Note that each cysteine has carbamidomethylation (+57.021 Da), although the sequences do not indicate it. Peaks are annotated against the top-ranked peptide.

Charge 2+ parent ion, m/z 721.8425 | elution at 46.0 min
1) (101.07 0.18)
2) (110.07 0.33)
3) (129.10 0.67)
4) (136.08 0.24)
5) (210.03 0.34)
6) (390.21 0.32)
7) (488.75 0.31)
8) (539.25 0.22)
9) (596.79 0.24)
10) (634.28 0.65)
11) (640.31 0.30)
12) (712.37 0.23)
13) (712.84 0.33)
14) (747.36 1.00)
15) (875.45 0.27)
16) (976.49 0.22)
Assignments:
mz,ion
136.08,immonium Y
390.21,y(3)
488.75,y(8)^2+
596.79,y(10)^2+
634.28,y(5)
640.31,y(11)^2+
712.84,p-H2O^2+
747.36,y(6)
875.45,y(7)
976.49,y(8)
Top candidate: YSTDTKIEDNTR
Match probability: 99%
Precursor mass error: +1.3 ppm
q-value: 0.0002
Source protein: Flotillin-2 (Flo2, O61492)
Protein positions: 219-230
Taxon: Drosophila melanogaster
Stretches of unproven order: T3-D4, E8-D9, N10-R12

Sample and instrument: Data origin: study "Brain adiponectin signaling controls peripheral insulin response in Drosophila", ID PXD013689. This one is from Drosophila melanogaster. Anti-Myc µMACS immunoprecipitation from whole larval lysate, SDS elution, trypsin digestion, nanoLC-MS/MS on EASY-nLC 1000 with Q Exactive Plus; Mascot/Proline identification, spectral-count quantification with an edgeR negative-binomial test. Sample details: material: whole larvae lysate; extract: anti-Myc immunoprecipitation. Proteins were proteolysed with trypsin.